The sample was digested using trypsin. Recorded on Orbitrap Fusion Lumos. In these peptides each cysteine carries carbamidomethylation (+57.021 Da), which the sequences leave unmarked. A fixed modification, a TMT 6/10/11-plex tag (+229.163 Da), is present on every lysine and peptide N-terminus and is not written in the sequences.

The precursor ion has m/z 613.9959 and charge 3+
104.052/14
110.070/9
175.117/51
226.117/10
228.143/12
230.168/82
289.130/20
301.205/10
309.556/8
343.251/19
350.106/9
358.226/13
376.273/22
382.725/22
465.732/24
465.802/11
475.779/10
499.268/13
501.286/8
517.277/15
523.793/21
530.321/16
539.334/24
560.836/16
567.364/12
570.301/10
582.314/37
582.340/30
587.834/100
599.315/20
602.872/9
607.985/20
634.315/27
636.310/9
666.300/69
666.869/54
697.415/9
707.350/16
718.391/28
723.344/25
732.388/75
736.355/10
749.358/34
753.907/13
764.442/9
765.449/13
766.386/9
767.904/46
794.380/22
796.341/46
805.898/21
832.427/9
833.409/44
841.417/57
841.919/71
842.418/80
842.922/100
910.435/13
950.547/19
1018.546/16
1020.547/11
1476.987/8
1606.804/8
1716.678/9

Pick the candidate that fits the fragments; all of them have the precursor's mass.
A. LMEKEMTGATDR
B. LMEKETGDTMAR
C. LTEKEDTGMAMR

Select C (LTEKEDTGMAMR).

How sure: 99%
Peak annotations: 104.052 (imm(M)), 175.117 (y1), 230.168 (tag ion), 289.130 (y2-17), 343.251 (b1), 465.802 (b4^2), 530.321 (b5^2), 587.834 (b6^2), 607.985 (precursor-18^3), 634.315 (y9^2), 666.300 (y6), 666.869 (b8^2), 732.388 (b9^2), 749.358 (y11^2), 767.904 (b10^2)